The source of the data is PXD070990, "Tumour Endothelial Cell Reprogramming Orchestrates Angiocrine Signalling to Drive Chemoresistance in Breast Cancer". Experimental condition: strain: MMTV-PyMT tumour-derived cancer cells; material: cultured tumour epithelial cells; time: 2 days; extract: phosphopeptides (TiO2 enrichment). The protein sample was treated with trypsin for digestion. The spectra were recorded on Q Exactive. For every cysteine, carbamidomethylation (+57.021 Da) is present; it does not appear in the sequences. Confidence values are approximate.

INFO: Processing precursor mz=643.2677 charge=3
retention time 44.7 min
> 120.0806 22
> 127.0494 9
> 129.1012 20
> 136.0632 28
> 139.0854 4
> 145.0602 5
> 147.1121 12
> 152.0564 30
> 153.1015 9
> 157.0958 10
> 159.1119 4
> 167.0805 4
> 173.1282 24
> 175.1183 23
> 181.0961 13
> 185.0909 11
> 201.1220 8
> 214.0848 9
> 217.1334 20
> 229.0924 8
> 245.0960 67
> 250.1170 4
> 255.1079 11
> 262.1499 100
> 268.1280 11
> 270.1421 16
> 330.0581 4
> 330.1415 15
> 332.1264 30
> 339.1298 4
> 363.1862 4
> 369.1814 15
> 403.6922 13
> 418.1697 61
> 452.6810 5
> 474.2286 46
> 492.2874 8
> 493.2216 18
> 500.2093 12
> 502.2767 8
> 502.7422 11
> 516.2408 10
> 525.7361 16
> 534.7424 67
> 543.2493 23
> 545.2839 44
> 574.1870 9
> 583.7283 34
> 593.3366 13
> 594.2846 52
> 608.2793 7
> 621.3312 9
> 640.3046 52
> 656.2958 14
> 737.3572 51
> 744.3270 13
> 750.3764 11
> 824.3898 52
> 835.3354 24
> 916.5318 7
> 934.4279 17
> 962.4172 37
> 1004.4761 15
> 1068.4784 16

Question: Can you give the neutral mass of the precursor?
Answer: With 1.00728 as the proton mass, (m/z − 1.00728) × 3 = 1926.781 Da.

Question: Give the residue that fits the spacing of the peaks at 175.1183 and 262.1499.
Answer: The gap is 87.0316, which matches serine (S), residue mass 87.0320.

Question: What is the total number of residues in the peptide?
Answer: The peptide is 18 residues long.

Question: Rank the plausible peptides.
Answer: GSQGTSPFPM[Oxidation]SPPS[Phospho]PDSR (firm, 99%)

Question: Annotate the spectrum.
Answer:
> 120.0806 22 immonium F
> 127.0494 9 b2-H2O
> 129.1012 20 none
> 136.0632 28 none
> 139.0854 4 none
> 145.0602 5 b2
> 147.1121 12 none
> 152.0564 30 none
> 153.1015 9 none
> 157.0958 10 internal SP-CO
> 159.1119 4 none
> 167.0805 4 internal SP-H2O
> 173.1282 24 none
> 175.1183 23 y1
> 181.0961 13 none
> 185.0909 11 internal SP
> 201.1220 8 none
> 214.0848 9 none
> 217.1334 20 none
> 229.0924 8 none
> 245.0960 67 internal PM[Oxidation]
> 250.1170 4 none
> 255.1079 11 b3-H2O
> 262.1499 100 y2
> 268.1280 11 none
> 270.1421 16 none
> 330.0581 4 none
> 330.1415 15 b4
> 332.1264 30 internal PM[Oxidation]S
> 339.1298 4 none
> 363.1862 4 none
> 369.1814 15 y7-H3PO4++
> 403.6922 13 none
> 418.1697 61 y7++
> 452.6810 5 y8-H2O++
> 474.2286 46 y4
> 492.2874 8 none
> 493.2216 18 none
> 500.2093 12 b6-H2O
> 502.2767 8 none
> 502.7422 11 none
> 516.2408 10 none
> 525.7361 16 none
> 534.7424 67 y10-H3PO4++
> 543.2493 23 y5-H3PO4
> 545.2839 44 none
> 574.1870 9 internal PPS[Phospho]PD
> 583.7283 34 y10++
> 593.3366 13 none
> 594.2846 52 none
> 608.2793 7 y11-H3PO4++
> 621.3312 9 none
> 640.3046 52 y6-H3PO4
> 656.2958 14 none
> 737.3572 51 y7-H3PO4
> 744.3270 13 b8-H2O
> 750.3764 11 none
> 824.3898 52 y8-H3PO4
> 835.3354 24 y7
> 916.5318 7 none
> 934.4279 17 none
> 962.4172 37 none
> 1004.4761 15 none
> 1068.4784 16 y10-H3PO4

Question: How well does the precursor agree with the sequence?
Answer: A theoretical m/z of 643.2679 puts the error at -0.3 ppm.

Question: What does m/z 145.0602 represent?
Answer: The signal at m/z 145.0602 is annotated b2: the first 2 residues (GS), charge 1+.

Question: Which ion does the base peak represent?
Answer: Ion y2 is the peak at m/z 262.1499: the last 2 residues (SR), charge 1+.